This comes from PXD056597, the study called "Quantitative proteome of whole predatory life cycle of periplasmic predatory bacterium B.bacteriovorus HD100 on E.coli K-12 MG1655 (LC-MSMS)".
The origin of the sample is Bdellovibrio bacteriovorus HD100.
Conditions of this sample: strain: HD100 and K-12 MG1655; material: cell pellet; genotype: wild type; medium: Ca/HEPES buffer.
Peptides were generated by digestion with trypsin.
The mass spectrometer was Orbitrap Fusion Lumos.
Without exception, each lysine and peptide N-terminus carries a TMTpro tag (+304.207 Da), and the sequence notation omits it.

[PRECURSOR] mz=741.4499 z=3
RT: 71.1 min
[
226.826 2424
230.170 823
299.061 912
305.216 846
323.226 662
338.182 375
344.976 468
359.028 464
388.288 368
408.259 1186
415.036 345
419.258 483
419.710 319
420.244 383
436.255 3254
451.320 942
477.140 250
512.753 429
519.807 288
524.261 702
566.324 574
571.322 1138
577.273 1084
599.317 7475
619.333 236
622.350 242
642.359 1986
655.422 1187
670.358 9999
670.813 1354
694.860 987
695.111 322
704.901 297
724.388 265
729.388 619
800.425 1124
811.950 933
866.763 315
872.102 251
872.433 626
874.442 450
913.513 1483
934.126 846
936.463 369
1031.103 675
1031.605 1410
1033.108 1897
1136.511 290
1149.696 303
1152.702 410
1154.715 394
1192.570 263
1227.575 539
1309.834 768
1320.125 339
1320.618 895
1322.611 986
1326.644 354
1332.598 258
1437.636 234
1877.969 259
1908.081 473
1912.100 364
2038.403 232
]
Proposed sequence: NFYALPTEVKK (90%)
PTMs: only the fixed ones | Molecular formula: C86[13C]21H171N17[15N]6O26 | Precursor mass error: -0.6 ppm | Share of listed intensity explained: 13% | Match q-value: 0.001 | Source protein: 2-oxoglutarate-dependent ethylene/succinate-forming enzyme (Bd0452, Q6MQL3) | Species: Bdellovibrio bacteriovorus | Order not shown by the fragments: P6-K10
Identified fragments: 305.216 intact tag; 419.258 b1; 451.320 y1; 566.324 b2; 655.422 y6^2; 729.388 b3; 800.425 b4; 913.513 b5; 1309.834 y6